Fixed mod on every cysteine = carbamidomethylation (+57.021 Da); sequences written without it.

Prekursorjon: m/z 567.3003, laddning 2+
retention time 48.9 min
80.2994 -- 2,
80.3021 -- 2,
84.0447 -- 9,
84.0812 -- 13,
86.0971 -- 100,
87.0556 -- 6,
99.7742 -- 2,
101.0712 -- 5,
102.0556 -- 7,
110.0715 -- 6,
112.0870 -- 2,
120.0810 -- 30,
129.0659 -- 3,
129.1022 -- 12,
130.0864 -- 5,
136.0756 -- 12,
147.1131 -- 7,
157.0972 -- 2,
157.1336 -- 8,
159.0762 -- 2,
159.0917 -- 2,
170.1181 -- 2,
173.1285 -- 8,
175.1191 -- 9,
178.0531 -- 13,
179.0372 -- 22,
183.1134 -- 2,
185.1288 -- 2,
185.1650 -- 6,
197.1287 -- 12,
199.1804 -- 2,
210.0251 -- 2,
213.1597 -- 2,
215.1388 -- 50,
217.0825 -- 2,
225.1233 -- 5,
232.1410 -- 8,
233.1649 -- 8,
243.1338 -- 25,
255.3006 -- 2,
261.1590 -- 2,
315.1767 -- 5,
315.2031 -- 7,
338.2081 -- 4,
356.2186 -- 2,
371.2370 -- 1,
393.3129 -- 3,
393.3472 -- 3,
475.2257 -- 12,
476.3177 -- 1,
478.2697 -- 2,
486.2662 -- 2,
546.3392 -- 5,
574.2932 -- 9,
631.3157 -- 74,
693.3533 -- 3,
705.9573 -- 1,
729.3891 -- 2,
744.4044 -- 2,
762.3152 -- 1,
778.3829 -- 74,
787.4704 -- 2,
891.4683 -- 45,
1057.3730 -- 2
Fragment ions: 84.0447 (immonium E-H2O), 86.0971 (immonium L/I), 87.0556 (immonium N), 102.0556 (a1), 112.0870 (immonium R-NH3), 120.0810 (immonium F), 129.1022 (internal GV-CO), 157.0972 (internal GV), 175.1191 (y1), 215.1388 (a2), 225.1233 (b2-H2O), 232.1410 (y2), 233.1649 (internal LF-CO), 243.1338 (b2), 261.1590 (internal LF), 338.2081 (b3-H2O), 356.2186 (b3), 475.2257 (y4), 574.2932 (y5), 631.3157 (y6), 778.3829 (y7), 891.4683 (y8)
Proposed sequence: EILFGVNEGR (0.99)
Modifications: none | Molecular formula: C50H80N14O16 | Error: -1.4 ppm | Bonds covered: 7 of 9 | Protein match: Vacuolar ATP synthase subunit e, putative (G4M0F7) | Residues: 212-221 | Organism: Schistosoma mansoni

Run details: Sample origin: Schistosoma mansoni. Adult worms perfused from mice at 45 days, fixed in RNAlater, microdissected; sonicated, RapiGest denaturation, reduction/alkylation, trypsin digestion; nano-LC-MS/MS DDA on Q Exactive HF, Orbitrap Fusion (CID/HCD) or Q Exactive (geLC). Recorded for this sample: material: esophageal fragment; time: adult, 45 days after mouse infection. Protease used: trypsin.